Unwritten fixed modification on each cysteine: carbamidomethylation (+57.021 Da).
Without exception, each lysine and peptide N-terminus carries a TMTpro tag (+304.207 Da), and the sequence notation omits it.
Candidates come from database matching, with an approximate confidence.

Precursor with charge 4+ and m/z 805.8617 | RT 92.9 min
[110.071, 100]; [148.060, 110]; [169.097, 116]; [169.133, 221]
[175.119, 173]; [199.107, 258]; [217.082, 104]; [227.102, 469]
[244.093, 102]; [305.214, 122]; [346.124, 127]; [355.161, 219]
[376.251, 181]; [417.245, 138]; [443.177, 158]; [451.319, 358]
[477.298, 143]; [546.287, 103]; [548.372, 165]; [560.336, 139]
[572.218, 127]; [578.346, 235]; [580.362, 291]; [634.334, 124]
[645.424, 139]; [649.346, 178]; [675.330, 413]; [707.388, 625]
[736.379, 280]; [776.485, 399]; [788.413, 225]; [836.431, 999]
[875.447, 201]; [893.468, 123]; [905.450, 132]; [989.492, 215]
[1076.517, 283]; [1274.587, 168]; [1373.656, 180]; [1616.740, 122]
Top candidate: ATTEEPETDEVDQVS(ph)ESNSIEELER
Match probability: 95%
Other possibilities: ATTEEPETDEVDQVSES(ph)NSIEELER - 5%
Positional isomers that this scan does not fully resolve.
Modified residues: phosphorylation on S15
Mass error: +0.8 ppm
Protein match: STE20-like serine/threonine-protein kinase (Slk, O08815)
Neutral mass: 3219.418 Da
Annotated peaks (top candidate): 175.119 is y1 | 417.245 is y3 | 546.287 is y4 | 675.330 is y5 | 788.413 is y6 | 875.447 is y7 | 989.492 is y8 | 1076.517 is y9 | 376.251 is b1 | 477.298 is b2 | 578.346 is b3 | 707.388 is b4 | 836.431 is b5 | 1274.587 is y11-H3PO4 | 1373.656 is y12-H3PO4 | 1616.740 is y14-H3PO4 | 560.336 is b3-H2O | 199.107 is internal-EP-CO | 217.082 is internal-TD | 227.102 is internal-EP | 244.093 is internal-DQ | 346.124 is internal-ETD | 443.177 is internal-PETD | 572.218 is internal-PETDE | 305.214 is tag ion

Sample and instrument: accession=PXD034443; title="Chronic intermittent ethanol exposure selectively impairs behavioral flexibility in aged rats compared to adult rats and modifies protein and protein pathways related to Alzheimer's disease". Material from Rattus norvegicus was analysed. Sample details: material: hippocampus; time: aged (70 weeks old at start); extract: phosphopeptide enrichment; tmt mix: ethanol gavage and water gavage rats; fraction: 11. The digest was prepared with trypsin. Acquisition instrument: Q Exactive HF.